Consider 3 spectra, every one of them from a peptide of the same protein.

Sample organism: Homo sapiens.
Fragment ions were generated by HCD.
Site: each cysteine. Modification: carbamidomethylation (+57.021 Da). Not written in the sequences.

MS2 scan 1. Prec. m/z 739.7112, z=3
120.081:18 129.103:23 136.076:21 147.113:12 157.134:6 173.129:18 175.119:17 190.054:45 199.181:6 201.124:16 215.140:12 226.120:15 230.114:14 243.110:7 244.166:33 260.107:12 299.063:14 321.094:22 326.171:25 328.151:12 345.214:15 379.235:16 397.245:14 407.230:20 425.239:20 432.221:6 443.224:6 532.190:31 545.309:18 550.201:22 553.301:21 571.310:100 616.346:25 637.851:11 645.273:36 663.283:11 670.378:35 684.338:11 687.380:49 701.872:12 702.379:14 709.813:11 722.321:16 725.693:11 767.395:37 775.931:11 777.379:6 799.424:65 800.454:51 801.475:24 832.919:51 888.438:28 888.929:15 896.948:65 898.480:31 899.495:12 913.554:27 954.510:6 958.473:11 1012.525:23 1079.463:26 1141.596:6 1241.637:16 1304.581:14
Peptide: (ac)-M(ox)MQTLLTVTQNVEVPETPK
How sure: probable
Competing matches: (ac)-MM(ox)QTLLTVTQNVEVPETPK (outside chance)
Fragment matches for the leading candidate: 129.103 y1-H2O, 147.113 y1, 190.054 b1, 244.166 y2, 321.094 b2, 326.171 int. EVP, 328.151 int. PET, 345.214 y3, 425.239 int. VEVP, 443.224 int. VTQN, 532.190 b4-H2O, 550.201 b4, 553.301 y5-H2O, 571.310 y5, 645.273 b5-H2O, 663.283 b5, 670.378 y6, 799.424 y7, 898.480 y8, 958.473 b8-H2O, 1012.525 y9, 1141.596 b10-CH4SO, 1241.637 y11

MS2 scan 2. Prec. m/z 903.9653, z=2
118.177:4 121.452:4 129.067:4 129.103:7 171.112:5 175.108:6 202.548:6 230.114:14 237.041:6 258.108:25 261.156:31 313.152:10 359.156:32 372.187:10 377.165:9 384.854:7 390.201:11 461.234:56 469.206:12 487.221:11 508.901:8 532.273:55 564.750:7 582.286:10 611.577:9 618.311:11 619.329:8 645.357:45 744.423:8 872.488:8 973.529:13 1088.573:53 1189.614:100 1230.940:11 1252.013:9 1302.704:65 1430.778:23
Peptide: SSTTQLTDTQVLAAENK
How sure: secure
Competing matches: nothing close
Fragment matches: 129.103 y1-H2O, 230.114 int. TQ, 258.108 b3-H2O, 261.156 y2, 359.156 b4-H2O, 372.187 y3-H2O, 377.165 b4, 390.201 y3, 461.234 y4, 487.221 b5-H2O, 532.273 y5, 618.311 b6, 645.357 y6, 744.423 y7, 872.488 y8, 973.529 y9, 1088.573 y10, 1189.614 y11, 1302.704 y12

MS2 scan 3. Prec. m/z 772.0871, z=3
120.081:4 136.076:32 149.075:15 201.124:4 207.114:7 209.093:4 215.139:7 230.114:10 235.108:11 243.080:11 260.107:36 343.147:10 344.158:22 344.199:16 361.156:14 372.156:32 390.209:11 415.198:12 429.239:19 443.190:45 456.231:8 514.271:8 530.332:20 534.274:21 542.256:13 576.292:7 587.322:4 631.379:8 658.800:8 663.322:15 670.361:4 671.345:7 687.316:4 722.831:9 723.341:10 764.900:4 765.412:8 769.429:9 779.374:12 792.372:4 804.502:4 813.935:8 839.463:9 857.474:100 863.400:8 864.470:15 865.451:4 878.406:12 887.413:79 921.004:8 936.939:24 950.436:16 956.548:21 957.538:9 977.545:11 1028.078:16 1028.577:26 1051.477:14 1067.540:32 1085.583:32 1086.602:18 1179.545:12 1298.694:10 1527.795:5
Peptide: MQTLLTVTQNVEVPETPKASK
How sure: secure
Competing matches: nothing close
Fragment matches: 243.080 b2-NH3, 260.107 b2, 343.147 b3-H2O, 344.158 int. TQN, 361.156 b3, 429.239 y8²⁺, 456.231 b4-H2O, 530.332 y5, 587.322 b5, 631.379 y6, 670.361 b6-H2O, 671.345 b6-NH3, 769.429 b7-H2O, 813.935 y15²⁺, 839.463 y8-H2O, 857.474 y8, 864.470 y16²⁺, 921.004 y17²⁺, 956.548 y9, 977.545 y18²⁺, 1028.078 y19²⁺, 1028.577 y19²⁺ isotope, 1085.583 y10, 1298.694 y12, 1527.795 y14

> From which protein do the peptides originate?
Melanoma-associated antigen D2 (MAGED2, Q9UNF1).

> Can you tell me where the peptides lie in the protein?
MMQTLLTVTQNVEVPETPK (26-44), MQTLLTVTQNVEVPETPKASK (27-47), SSTTQLTDTQVLAAENK (84-100).

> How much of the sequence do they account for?
6% of the protein: 39 of 606 residues.